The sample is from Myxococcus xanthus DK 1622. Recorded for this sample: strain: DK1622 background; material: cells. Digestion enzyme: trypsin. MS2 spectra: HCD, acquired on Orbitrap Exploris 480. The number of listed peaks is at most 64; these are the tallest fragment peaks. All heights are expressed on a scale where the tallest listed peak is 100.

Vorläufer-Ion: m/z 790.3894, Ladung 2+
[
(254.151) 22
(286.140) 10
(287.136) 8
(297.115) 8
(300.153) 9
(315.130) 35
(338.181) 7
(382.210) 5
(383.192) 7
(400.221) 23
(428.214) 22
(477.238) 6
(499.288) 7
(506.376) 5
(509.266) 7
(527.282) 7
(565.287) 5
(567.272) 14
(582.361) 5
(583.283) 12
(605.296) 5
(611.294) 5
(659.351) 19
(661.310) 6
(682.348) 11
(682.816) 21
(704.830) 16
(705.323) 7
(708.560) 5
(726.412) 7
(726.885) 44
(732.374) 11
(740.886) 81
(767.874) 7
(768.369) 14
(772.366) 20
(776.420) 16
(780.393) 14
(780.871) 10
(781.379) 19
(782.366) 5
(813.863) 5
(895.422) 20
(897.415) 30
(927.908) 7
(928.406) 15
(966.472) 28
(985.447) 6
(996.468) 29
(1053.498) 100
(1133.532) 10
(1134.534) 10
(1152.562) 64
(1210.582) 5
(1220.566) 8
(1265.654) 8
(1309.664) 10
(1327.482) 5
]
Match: AGGEIVSADSQQVYR
Certainty: 99%
Could also be: none
Modified residues: none | Calculated monoisotopic mass: 1578.7638 Da | Mass error: +0.3 ppm | Taxon: Myxococcus xanthus | Neutral mass: 1578.764 Da
Fragment assignments: y9 (1053.498), y10 (1152.562), b4 (315.130), y8 (966.472), a5 (400.221), b5 (428.214), y7 (895.422), precursor-H2O 2+ (781.379), y6 (780.393), internal GEI (300.153), y11 (1265.654), a4 (287.136), b4-H2O (297.115), a6 (499.288), b6 (527.282), b6-H2O (509.266), y2 (338.181), b9-H2O (782.366)